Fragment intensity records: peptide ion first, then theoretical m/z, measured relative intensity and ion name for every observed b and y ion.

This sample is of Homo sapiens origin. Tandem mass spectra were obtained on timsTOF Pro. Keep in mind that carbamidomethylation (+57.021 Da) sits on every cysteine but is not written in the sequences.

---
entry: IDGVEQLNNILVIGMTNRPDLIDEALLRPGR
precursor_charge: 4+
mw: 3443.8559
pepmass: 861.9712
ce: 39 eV
mz: [229.118, 232.140, 286.140, 329.193, 385.208, 456.275, 514.251, 626.872, 642.309, 755.393, 782.500, 810.963, 869.436, 911.542, 918.508, 983.479, 984.028, 1012.539, 1039.557, 1069.081, 1096.563, 1118.615, 1175.157, 1209.647, 1345.742]
relInt: [17, 42, 89, 55, 80, 45, 67, 34, 100, 55, 8, 30, 7, 27, 34, 8, 8, 29, 31, 15, 7, 7, 30, 27, 19]
ann: ["b2", "y2", "b3", "y3", "b4", "y8^2", "b5", "y11^2", "b6", "b7", "y7", "y14^2", "b8", "y8", "y16^2", "b9", "y17^2", "y18^2", "b19^2", "y19^2", "b10", "y20^2", "y21^2", "b11", "y24^2"]

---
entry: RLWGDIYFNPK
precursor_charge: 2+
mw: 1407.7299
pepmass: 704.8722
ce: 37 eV
mz: [244.166, 270.192, 358.208, 456.272, 505.277, 513.293, 628.320, 668.340, 741.404, 781.424, 904.468, 953.473, 1051.536, 1165.579]
relInt: [72, 56, 46, 28, 61, 56, 100, 27, 69, 24, 43, 41, 18, 44]
ann: ["y2", "b2", "y3", "b3", "y4", "b4", "b5", "y5", "b6", "y6", "b7", "y8", "b8", "b9"]

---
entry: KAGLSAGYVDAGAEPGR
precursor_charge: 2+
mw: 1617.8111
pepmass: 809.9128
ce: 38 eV
mz: [257.161, 329.193, 370.245, 457.277, 528.314, 585.336, 586.294, 657.331, 748.399, 772.358, 847.467, 871.427, 962.494, 1034.490, 1091.512, 1162.549, 1290.632]
relInt: [65, 21, 100, 31, 11, 20, 11, 25, 46, 61, 50, 52, 23, 35, 13, 11, 11]
ann: ["b3", "y3", "b4", "b5", "b6", "b7", "y6", "y7", "b8", "y8", "b9", "y9", "b10", "y10", "y11", "y12", "b14"]

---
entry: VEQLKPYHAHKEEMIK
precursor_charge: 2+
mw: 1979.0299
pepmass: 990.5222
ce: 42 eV
mz: [357.177, 470.261, 598.356, 649.323, 777.417, 858.472]
relInt: [100, 70, 63, 22, 25, 44]
ann: ["b3", "b4", "b5", "y5", "y6", "b7"]

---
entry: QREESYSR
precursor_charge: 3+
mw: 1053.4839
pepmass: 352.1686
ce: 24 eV
mz: [262.151, 285.167, 397.177, 414.210, 425.214, 463.720, 512.246, 543.252, 630.284, 641.289, 770.332, 880.380]
relInt: [61, 60, 33, 44, 37, 21, 100, 42, 52, 18, 27, 23]
ann: ["y2", "b2", "b6^2", "b3", "y3", "y7^2", "y4", "b4", "b5", "y5", "y6", "b7"]

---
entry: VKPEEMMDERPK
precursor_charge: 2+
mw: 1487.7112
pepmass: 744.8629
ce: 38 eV
mz: [228.171, 400.267, 529.309, 583.309, 644.336, 714.349, 775.377, 906.417, 960.417, 1035.460, 1164.502, 1245.560, 1261.555]
relInt: [54, 62, 100, 64, 71, 55, 52, 57, 29, 52, 34, 11, 11]
ann: ["b2", "y3", "y4", "b5", "y5", "b6", "y6", "y7", "b8", "y8", "y9", "b10", "y10"]

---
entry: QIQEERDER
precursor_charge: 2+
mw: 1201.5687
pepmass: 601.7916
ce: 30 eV
mz: [304.162, 370.208, 419.188, 499.251, 575.290, 628.294, 704.332, 784.395, 899.422, 961.433, 1028.464]
relInt: [100, 64, 50, 82, 10, 20, 12, 39, 87, 49, 34]
ann: ["y2", "b3", "y3", "b4", "y4", "b5", "y5", "b6", "b7", "y7", "b8"]

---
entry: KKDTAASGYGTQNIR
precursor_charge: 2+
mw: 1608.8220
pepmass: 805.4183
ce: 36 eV
mz: [257.197, 372.224, 473.272, 544.309, 615.346, 631.352, 688.374, 702.378, 759.400, 851.437, 908.458, 922.463, 979.484, 995.490, 1066.528, 1137.565, 1238.612, 1322.634, 1353.639, 1481.734]
relInt: [29, 43, 72, 85, 100, 32, 22, 36, 46, 22, 21, 10, 10, 44, 70, 47, 10, 12, 53, 21]
ann: ["b2", "b3", "b4", "b5", "b6", "y5", "y6", "b7", "b8", "y7", "y8", "b9", "b10", "y9", "y10", "y11", "y12", "b13", "y13", "y14"]

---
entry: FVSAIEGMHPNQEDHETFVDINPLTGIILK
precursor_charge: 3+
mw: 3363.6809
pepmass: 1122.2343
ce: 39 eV
mz: [518.297, 543.386, 644.434, 647.340, 835.402, 846.875, 854.571, 905.509, 911.397, 961.921, 963.023, 968.614, 1035.455, 1069.514, 1081.698, 1084.989, 1142.502, 1196.725, 1197.121, 1256.066, 1265.651, 1543.909]
relInt: [66, 35, 28, 34, 14, 73, 35, 14, 76, 18, 84, 15, 38, 51, 80, 14, 16, 100, 28, 34, 61, 31]
ann: ["b5", "y5", "y6", "b6", "b8", "b15^2", "y8", "y16^2", "b16^2", "b17^2", "y17^2", "y9", "b18^2", "b10", "y10", "b19^2", "b20^2", "y11", "y21^2", "b22^2", "y22^2", "y14"]

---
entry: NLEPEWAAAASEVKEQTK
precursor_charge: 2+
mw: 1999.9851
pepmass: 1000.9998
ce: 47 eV
mz: [228.134, 357.177, 376.219, 454.230, 505.262, 583.272, 633.357, 732.425, 769.352, 840.389, 861.468, 911.426, 948.500, 982.463, 1019.537, 1053.500, 1090.574, 1161.611, 1232.648, 1368.643, 1418.727, 1644.823]
relInt: [47, 100, 55, 24, 73, 38, 57, 80, 37, 21, 55, 46, 34, 37, 48, 20, 34, 10, 36, 47, 10, 26]
ann: ["b2", "b3", "y3", "b4", "y4", "b5", "y5", "y6", "b6", "b7", "y7", "b8", "y8", "b9", "y9", "b10", "y10", "y11", "y12", "b13", "y13", "y15"]

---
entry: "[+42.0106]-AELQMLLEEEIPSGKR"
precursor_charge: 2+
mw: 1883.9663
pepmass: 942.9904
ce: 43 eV
mz: [243.098, 356.182, 360.235, 447.267, 484.240, 544.320, 615.281, 657.404, 728.365, 786.447, 841.449, 915.489, 970.491, 1044.532, 1099.534, 1157.616, 1228.577, 1270.700, 1401.741]
relInt: [47, 48, 18, 18, 93, 83, 100, 26, 55, 17, 30, 15, 5, 35, 9, 33, 13, 9, 17]
ann: ["b2", "b3", "y3", "y4", "b4", "y5", "b5", "y6", "b6", "y7", "b7", "y8", "b8", "y9", "b9", "y10", "b10", "y11", "y12"]

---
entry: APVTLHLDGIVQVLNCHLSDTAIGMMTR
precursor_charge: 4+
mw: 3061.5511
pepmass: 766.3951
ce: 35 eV
mz: [276.167, 407.207, 452.748, 482.297, 498.236, 509.290, 538.248, 558.824, 595.269, 598.294, 622.854, 666.824, 672.388, 708.353, 732.440, 746.839, 779.390, 803.860, 847.467, 860.402, 880.438, 904.489, 909.937, 934.496, 973.966, 991.038, 995.465, 1017.573, 1023.500, 1082.497, 1092.068, 1108.553, 1116.641, 1142.591, 1166.066, 1178.110, 1195.581, 1222.608, 1234.652, 1244.700, 1263.163, 1332.640]
relInt: [33, 52, 80, 16, 7, 66, 28, 6, 96, 13, 48, 31, 28, 31, 25, 14, 22, 6, 27, 100, 16, 50, 32, 7, 40, 25, 6, 29, 6, 14, 7, 20, 7, 6, 16, 7, 20, 19, 33, 8, 6, 14]
ann: ["y2", "y3", "b9^2", "b5", "y9^2", "b10^2", "y4", "b11^2", "y5", "y11^2", "b12^2", "y12^2", "b13^2", "y6", "b7", "y13^2", "y7", "y14^2", "b8", "y15^2", "y8", "b9", "y16^2", "b17^2", "y17^2", "b18^2", "y9", "b10", "y18^2", "y10", "b20^2", "y20^2", "b11", "b21^2", "y21^2", "b22^2", "y11", "y22^2", "b23^2", "b12", "b24^2", "y12"]